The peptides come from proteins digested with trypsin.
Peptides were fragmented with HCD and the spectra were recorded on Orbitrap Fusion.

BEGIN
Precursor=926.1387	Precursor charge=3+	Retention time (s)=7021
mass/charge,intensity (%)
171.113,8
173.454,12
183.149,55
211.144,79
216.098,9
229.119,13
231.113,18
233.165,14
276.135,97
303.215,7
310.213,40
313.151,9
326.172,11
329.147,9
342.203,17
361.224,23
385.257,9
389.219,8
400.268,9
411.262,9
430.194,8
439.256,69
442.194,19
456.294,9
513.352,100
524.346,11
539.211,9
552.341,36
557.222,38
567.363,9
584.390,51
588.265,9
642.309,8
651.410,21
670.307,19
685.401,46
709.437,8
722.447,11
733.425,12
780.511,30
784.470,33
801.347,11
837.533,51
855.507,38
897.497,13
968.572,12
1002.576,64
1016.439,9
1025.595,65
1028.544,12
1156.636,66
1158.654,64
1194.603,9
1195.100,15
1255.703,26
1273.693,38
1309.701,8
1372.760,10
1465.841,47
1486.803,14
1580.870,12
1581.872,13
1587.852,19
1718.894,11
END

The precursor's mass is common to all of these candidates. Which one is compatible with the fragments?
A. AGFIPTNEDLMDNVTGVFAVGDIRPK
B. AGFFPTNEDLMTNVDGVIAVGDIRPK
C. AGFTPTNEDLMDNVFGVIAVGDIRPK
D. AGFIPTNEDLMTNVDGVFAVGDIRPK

Final answer: D, AGFIPTNEDLMTNVDGVFAVGDIRPK.

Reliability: almost certain, 99%
Peaks accounted for: 400.268 -> y3, 513.352 -> y4, 685.401 -> y6, 784.470 -> y7, 855.507 -> y8, 1002.576 -> y9, 1273.693 -> y12, 1372.760 -> y13, 1486.803 -> y14, 1587.852 -> y15, 1718.894 -> y16, 1194.603 -> y22^2, 276.135 -> b3, 389.219 -> b4, 361.224 -> a4, 313.151 -> int(PTN), 329.147 -> int(NVD), 430.194 -> int(TNVD), 442.194 -> int(PTNE), 557.222 -> int(PTNED), 670.307 -> int(PTNEDL), 1195.100 -> y22^2 13C